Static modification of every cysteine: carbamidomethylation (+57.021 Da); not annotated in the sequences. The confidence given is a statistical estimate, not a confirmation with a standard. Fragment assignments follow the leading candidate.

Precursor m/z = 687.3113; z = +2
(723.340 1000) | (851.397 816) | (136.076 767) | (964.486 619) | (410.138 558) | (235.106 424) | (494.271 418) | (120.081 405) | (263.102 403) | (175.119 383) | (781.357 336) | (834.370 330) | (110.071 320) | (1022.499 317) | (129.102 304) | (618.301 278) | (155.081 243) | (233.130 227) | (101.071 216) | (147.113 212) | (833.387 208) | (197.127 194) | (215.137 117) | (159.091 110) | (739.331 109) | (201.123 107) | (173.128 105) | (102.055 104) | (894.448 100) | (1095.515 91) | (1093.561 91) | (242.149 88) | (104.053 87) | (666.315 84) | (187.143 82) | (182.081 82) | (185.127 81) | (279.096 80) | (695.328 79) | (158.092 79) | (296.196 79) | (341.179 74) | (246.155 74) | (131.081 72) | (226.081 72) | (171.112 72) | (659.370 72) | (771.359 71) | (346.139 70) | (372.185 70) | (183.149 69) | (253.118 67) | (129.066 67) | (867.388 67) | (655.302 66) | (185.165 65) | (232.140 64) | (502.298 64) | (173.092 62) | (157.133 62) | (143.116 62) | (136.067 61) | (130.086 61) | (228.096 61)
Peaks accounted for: 101.071 (Q immonium), 104.053 (M immonium), 120.081 (F immonium), 155.081 (internal TA-H2O), 158.092 (y1-NH3+), 173.092 (internal TA), 175.119 (y1+), 235.106 (a2+), 242.149 (internal IQ), 246.155 (y2+), 263.102 (b2+), 346.139 (b3-CH4SO+), 410.138 (b3+), 494.271 (y4+), 666.315 (y6+), 723.340 (y7+), 833.387 (y8-H2O+), 834.370 (y8-NH3+), 851.397 (y8+), 964.486 (y9+)
Peptide: DFM(ox)IQGGDFTAR, very strong
Formula: C59H88N16O20S | Monoisotopic mass: 1372.6082 Da | Precursor error: -0.1 ppm | Explained intensity: 53% | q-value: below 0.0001 | Source protein: Peptidyl-prolyl cis-trans isomerase C (Ppic, P30412) | Position in protein: 93-104 | Stretches of unproven order: D1-F2, G7-D8, F9-T10

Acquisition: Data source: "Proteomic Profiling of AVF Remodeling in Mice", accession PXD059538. Species sampled: Mus musculus. The sample: material: inferior vena cava tissue; time: postoperative day 7. The digest was prepared with trypsin. Note that the instrument was Q Exactive HF.